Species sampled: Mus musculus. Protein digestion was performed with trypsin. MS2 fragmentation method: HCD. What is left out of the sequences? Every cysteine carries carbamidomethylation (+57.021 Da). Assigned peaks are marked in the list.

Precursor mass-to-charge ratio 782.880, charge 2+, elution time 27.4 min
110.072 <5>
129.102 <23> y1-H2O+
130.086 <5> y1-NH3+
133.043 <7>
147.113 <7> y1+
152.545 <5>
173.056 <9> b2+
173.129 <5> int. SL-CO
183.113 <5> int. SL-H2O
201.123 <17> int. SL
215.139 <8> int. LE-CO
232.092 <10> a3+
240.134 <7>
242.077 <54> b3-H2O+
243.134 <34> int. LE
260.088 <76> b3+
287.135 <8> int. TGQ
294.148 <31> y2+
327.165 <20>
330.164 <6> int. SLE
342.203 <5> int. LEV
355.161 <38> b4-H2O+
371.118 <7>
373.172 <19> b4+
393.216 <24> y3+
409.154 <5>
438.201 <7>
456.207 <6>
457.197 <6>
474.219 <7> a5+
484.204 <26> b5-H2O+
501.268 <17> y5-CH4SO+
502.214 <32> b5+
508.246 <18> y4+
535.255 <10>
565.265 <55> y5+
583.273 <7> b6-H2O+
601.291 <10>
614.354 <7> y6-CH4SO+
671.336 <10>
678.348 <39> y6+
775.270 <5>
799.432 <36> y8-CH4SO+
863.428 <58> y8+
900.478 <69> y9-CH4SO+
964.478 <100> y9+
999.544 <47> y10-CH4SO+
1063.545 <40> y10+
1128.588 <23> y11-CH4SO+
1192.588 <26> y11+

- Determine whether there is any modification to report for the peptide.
  Yes, list oxidation on M14.

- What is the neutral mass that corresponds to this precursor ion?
  1563.745 Da, found by subtracting 1.00728 from the m/z and multiplying the difference by 2.

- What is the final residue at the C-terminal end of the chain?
  Lysine, K.

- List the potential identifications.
  DGSLEVTGQLGDVM(+15.99)K, probability 0.99

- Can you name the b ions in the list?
  b2, b3, b4 and b5.

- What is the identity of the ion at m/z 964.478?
  The peak at m/z 964.478 is assigned to y9+, which represents the last 9 residues (TGQLGDVMK), charge 1+.